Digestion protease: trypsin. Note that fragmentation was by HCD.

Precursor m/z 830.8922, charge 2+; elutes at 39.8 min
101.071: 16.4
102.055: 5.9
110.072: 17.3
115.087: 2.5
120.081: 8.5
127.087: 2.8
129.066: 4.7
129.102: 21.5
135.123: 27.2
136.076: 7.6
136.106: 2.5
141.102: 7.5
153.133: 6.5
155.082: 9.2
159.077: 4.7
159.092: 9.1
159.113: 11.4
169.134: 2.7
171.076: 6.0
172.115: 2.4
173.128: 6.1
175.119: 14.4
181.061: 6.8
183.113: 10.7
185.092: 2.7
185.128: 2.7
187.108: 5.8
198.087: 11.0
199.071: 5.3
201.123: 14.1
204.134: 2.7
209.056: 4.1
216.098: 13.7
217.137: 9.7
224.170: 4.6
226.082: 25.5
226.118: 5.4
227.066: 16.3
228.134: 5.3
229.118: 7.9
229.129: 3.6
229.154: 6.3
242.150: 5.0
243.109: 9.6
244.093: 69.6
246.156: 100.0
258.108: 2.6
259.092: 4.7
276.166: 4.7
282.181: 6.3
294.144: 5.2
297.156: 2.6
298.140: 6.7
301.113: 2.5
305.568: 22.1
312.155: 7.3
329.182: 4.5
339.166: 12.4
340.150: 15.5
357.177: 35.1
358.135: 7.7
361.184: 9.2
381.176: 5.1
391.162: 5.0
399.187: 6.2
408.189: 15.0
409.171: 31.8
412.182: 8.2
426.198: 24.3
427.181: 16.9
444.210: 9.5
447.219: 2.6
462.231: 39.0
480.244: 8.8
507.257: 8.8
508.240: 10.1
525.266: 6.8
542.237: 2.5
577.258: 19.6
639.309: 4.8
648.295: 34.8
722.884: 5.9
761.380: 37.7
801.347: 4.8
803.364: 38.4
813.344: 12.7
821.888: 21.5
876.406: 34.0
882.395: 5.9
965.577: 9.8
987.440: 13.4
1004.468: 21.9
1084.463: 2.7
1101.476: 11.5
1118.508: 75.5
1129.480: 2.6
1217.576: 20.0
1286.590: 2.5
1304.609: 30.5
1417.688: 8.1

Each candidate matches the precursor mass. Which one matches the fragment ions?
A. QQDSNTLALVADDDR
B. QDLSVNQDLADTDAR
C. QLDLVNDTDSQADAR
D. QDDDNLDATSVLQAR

B, peptide QDLSVNQDLADTDAR. In terms of matched b and y ions, the counts are 1 for A, 16 for B, 6 for C and 4 for D.

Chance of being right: 0.99
Annotation:
101.071,a_1
159.113,SV-CO internal
173.128,LS-CO internal
175.119,y_1
183.113,LS-H2O internal
185.128,LA internal
187.108,SV internal
201.123,LS internal
216.098,a_2
226.082,b_2-H2O
227.066,b_2-NH3
229.118,DL internal
229.129,y_2-NH3
243.109,NQ internal
244.093,b_2
246.156,y_2
329.182,a_3
339.166,b_3-H2O
340.150,b_3-NH3
357.177,b_3
358.135,NQD internal
361.184,y_3
426.198,b_4-H2O
427.181,b_4-NH3
444.210,b_4
462.231,y_4
525.266,b_5-H2O
577.258,y_5
639.309,b_6-H2O
648.295,y_6
761.380,y_7
821.888,precursor-H2O++
876.406,y_8
882.395,b_8-H2O
987.440,y_9-NH3
1004.468,y_9
1101.476,y_10-NH3
1118.508,y_10
1217.576,y_11
1286.590,y_12-H2O
1304.609,y_12
1417.688,y_13